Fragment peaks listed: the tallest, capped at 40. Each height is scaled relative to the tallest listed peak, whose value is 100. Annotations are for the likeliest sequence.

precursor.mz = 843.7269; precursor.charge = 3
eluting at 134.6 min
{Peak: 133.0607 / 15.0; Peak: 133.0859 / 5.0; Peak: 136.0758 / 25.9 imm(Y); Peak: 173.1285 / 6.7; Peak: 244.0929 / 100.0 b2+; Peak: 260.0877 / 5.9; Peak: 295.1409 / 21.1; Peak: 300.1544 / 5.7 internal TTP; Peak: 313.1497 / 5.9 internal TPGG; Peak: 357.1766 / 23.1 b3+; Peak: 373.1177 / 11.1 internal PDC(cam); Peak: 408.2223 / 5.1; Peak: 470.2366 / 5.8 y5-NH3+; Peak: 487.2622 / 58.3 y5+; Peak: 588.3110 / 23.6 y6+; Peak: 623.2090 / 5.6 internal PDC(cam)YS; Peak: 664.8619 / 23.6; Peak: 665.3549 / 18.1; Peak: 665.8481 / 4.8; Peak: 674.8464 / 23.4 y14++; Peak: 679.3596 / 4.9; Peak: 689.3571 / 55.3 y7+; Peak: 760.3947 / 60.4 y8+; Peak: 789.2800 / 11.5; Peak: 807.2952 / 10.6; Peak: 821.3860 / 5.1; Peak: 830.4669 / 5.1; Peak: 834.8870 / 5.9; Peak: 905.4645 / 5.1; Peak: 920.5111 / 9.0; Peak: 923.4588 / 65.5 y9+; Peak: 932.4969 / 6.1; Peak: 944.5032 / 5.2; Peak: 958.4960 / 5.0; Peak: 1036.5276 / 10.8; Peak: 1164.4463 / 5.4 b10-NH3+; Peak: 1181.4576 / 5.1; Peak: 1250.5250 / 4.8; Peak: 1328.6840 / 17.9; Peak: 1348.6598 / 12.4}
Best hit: DQLPDC(cam)YSTTPGGTLYATTPGGTR (0.90)
Modifications: carbamidomethylation on C6 | Molecular formula: C107H165N29O40S | Calculated mass: 2528.1489 Da | Bond coverage: 8 of 23 | Protein match: Eukaryotic translation initiation factor 4E-binding protein 3 (EIF4EBP3, O60516) | Residues: 14-37 | Observed mass: 2528.159 Da | Residues whose order the peaks leave open: D1-Q2, P4-T10, P11-L15, P20-R24

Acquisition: Source organism: Homo sapiens. Experimental condition: material: colorectal tissue, microdissected cells (FFPE); clinical group: normal mucosa. Proteolytic enzyme: trypsin. Fragmentation | HCD.